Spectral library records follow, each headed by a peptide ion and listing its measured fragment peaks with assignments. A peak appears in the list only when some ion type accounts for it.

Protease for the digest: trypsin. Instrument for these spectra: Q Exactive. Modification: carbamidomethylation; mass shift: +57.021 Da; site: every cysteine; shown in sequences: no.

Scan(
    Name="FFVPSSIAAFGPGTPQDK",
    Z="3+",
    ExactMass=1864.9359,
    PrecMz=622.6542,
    peakList=[(120.081,100,"F immonium"),(127.087,6,"int GP-CO"),(129.103,6,"y1-H2O"),(130.087,4,"y1-NH3"),(147.113,7,"y1"),(155.082,6,"int GP"),(157.098,3,"int PS-CO"),(167.082,5,"int PS-H2O"),(185.093,7,"int PS"),(191.118,3,"int AF-CO"),(201.124,3,"int SI"),(205.098,7,"int FG"),(212.104,2,"int GPG"),(219.113,2,"int AF"),(226.120,13,"int PQ"),(238.119,3,"int PGT-H2O"),(244.130,3,"y4^2"),(254.114,14,"int PSS-H2O"),(256.131,2,"int PGT"),(262.140,9,"y2"),(267.150,37,"a2"),(272.125,7,"int PSS"),(295.145,27,"b2"),(313.152,2,"int GPGT"),(341.147,11,"int PQD"),(362.686,3,"y7-H2O^2"),(373.174,3,"y3-NH3"),(385.207,4,"int PSSI"),(390.201,4,"y3"),(394.214,3,"b3"),(469.244,4,"y4-H2O"),(487.252,48,"y4"),(588.306,5,"y5"),(596.273,3,"int PGTPQD"),(627.311,3,"y6-H2O"),(645.323,9,"y6"),(724.365,3,"y7-H2O"),(742.376,37,"y7"),(781.389,4,"y8-H2O"),(799.397,18,"y8"),(946.466,5,"y9"),(1017.506,3,"y10"),(1088.535,2,"y11")]
)
Confidence: 0.99

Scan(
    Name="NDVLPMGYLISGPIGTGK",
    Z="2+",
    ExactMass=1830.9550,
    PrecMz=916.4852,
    peakList=[(129.102,8,"y1-H2O"),(136.076,8,"Y immonium"),(201.106,6,"int PM-CO"),(201.124,4,"int IS"),(202.083,7,"a2"),(204.135,8,"y2"),(227.175,5,"int LI"),(229.100,5,"int PM"),(230.077,82,"b2"),(277.154,4,"int YL"),(301.149,5,"a3"),(305.182,5,"y3"),(329.145,100,"b3"),(362.202,19,"y4"),(449.184,6,"int PMGY"),(562.268,9,"int PMGYL"),(572.345,4,"y6"),(629.361,17,"y7"),(716.389,21,"y8"),(829.475,19,"y9"),(1390.723,61,"y14")]
)
Confidence: 0.99

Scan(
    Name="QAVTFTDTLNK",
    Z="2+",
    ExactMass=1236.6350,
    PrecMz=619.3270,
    peakList=[(101.070,29,"a1"),(120.081,48,"F immonium"),(129.102,100,"y1-H2O"),(130.087,23,"y1-NH3"),(143.118,61,"int AV-CO"),(147.113,28,"y1"),(171.113,23,"int AV"),(173.128,10,"int VT-CO"),(182.093,43,"b2-H2O"),(183.076,11,"b2-NH3"),(187.145,8,"int TL-CO"),(200.103,35,"b2"),(201.122,6,"int VT"),(215.140,5,"int TL"),(217.082,9,"int TD"),(221.128,31,"int TF-CO"),(244.129,13,"y2-NH3"),(249.123,7,"int TF"),(261.156,58,"y2"),(281.160,18,"b3-H2O"),(282.144,12,"b3-NH3"),(299.172,14,"b3"),(300.120,10,"int TDT-H2O"),(318.128,11,"int TDT"),(374.239,6,"y3"),(465.197,6,"int TFTD"),(475.288,25,"y4"),(691.361,48,"y6"),(745.354,15,"b7-H2O"),(838.424,18,"y7"),(939.468,20,"y8")]
)
Confidence: 0.99

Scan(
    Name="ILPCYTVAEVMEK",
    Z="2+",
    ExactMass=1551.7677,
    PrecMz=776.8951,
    peakList=[(102.056,30,"E immonium"),(104.054,18,"M immonium"),(129.103,58,"y1-H2O"),(130.087,36,"y1-NH3"),(133.043,11,"C(cam) immonium"),(136.076,79,"Y immonium"),(147.113,57,"y1"),(199.181,100,"a2"),(227.176,25,"b2"),(258.145,38,"y2-H2O"),(276.156,35,"y2"),(300.156,17,"int VAE"),(407.191,55,"y3"),(421.156,48,"int PCY"),(506.266,41,"y4"),(522.205,16,"int PCYT"),(635.311,18,"y5"),(663.813,13,"y11^2"),(692.311,9,"int PCYTVA"),(706.340,42,"y6"),(805.398,17,"y7"),(906.462,54,"y8"),(1051.497,12,"y9-H2O"),(1069.522,79,"y9"),(1229.549,36,"y10")]
)
Confidence: 0.99

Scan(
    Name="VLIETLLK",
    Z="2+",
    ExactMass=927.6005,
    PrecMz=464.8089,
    peakList=[(102.056,3,"E immonium"),(129.103,16,"y1-H2O"),(130.086,9,"y1-NH3"),(147.113,19,"y1"),(185.165,100,"a2"),(187.145,8,"int TL-CO"),(197.128,3,"int TL-H2O"),(199.181,18,"int LI-CO"),(213.087,10,"int ET-H2O"),(213.160,27,"b2"),(215.139,22,"int TL"),(227.176,13,"int LI"),(231.097,3,"int ET"),(242.186,5,"y2-H2O"),(243.134,24,"int IE"),(260.197,32,"y2"),(326.171,46,"int IET-H2O"),(328.222,3,"int TLL"),(344.182,52,"int IET"),(356.218,3,"int LIE"),(373.282,14,"y3"),(457.266,25,"int LIET"),(474.330,22,"y4"),(585.358,4,"y5-H2O"),(603.372,29,"y5"),(716.456,51,"y6"),(829.537,16,"y7")]
)
Confidence: 0.99

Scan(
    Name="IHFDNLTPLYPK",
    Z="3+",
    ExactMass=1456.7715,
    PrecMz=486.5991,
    peakList=[(110.072,55,"H immonium"),(120.081,36,"F immonium"),(129.102,28,"y1-H2O"),(130.086,12,"y1-NH3"),(136.076,31,"Y immonium"),(147.113,32,"y1"),(183.149,52,"int PL-CO"),(199.108,3,"int TP"),(211.144,77,"int PL"),(223.155,11,"a2"),(226.156,13,"y2-H2O"),(244.166,100,"y2"),(251.151,56,"b2"),(285.135,10,"int HF"),(374.209,27,"int PLY"),(377.144,4,"int FDN"),(398.216,16,"b3"),(400.161,4,"int HFD"),(407.230,34,"y3"),(513.243,11,"b4"),(520.316,5,"y4"),(599.295,8,"b10-NH3^2"),(610.261,5,"b5-NH3"),(617.366,70,"y5"),(627.289,79,"b5"),(723.349,5,"b6-NH3"),(740.368,21,"b6")]
)
Confidence: 0.99